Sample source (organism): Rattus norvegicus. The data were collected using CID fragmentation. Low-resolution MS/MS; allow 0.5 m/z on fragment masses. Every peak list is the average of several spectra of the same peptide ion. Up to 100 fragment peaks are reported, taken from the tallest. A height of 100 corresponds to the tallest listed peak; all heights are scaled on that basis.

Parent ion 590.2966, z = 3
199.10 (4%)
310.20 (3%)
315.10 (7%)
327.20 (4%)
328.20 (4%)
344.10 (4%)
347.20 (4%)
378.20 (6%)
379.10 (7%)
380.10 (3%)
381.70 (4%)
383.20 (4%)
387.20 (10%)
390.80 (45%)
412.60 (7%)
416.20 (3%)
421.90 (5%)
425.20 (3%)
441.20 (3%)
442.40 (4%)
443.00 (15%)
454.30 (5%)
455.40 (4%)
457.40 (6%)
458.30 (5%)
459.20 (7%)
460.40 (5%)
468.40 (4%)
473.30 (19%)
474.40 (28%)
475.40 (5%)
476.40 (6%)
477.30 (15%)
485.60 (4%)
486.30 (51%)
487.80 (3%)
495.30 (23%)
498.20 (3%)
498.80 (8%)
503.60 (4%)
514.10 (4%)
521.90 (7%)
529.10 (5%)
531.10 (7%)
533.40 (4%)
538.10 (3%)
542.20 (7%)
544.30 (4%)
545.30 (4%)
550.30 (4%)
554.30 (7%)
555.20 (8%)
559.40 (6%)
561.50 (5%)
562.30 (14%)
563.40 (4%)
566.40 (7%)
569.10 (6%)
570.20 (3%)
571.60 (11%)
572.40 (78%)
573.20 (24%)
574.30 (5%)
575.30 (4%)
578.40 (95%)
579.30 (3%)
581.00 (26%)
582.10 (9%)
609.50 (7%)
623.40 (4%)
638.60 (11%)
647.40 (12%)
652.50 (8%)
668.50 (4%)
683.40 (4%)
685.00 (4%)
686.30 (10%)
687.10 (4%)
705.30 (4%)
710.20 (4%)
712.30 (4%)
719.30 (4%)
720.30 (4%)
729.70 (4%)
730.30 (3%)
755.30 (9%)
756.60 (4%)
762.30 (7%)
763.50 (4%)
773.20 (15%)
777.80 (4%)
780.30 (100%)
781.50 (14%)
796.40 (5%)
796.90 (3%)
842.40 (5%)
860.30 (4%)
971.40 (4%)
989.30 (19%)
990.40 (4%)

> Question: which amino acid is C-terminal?
Lysine (K).

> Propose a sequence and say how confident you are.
{"QLSFPLSSEPTQGSYK": 0.99}

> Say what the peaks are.
y2 (310.20) | y7 (780.30) | y7^2 (390.80) | y12^2 (647.40) | b6 (686.30) | b7 (773.20) | b7^2 (387.20) | b8 (860.30) | b9 (989.30) | b9^2 (495.30) | b9-18^2 (486.30) | b7-18 or y14-18^2 (755.30) | b9 isotope (990.40)

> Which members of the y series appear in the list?
y2, y7 and y12.

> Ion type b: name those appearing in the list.
b6, b7, b8 and b9.